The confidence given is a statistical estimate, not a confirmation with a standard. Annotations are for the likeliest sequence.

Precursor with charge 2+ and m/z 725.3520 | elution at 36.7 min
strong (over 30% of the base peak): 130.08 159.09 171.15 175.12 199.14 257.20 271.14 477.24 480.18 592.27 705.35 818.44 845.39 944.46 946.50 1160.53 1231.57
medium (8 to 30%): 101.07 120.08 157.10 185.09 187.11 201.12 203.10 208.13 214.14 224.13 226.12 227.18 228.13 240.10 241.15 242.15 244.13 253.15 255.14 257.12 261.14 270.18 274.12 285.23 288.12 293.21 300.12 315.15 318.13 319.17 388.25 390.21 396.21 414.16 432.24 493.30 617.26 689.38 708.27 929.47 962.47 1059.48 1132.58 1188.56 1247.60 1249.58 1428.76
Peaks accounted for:
101.07	Imm-Q
159.09	Imm-W
175.12	y1
185.09	b2-H2O
203.10	b2
288.12	y6-NH3²⁺
300.12	b3-H2O
318.13	b3
390.21	y4
477.24	y5
592.27	y6
705.35	y7
818.44	y8
929.47	y9-NH3
946.50	y9
1132.58	y10
1247.60	y11
Ranked matches:
- TTDWQLIDSGSAR: 0.99
Formula: C61H96N18O23 | Intensity explained: 35% | Stretches of unproven order: G10-A12

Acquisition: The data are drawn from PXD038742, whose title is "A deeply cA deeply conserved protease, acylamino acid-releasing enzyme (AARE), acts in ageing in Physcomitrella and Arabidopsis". The sample: organism: Physcomitrella patens. enzyme=trypsin. For these measurements the instrument was Q Exactive.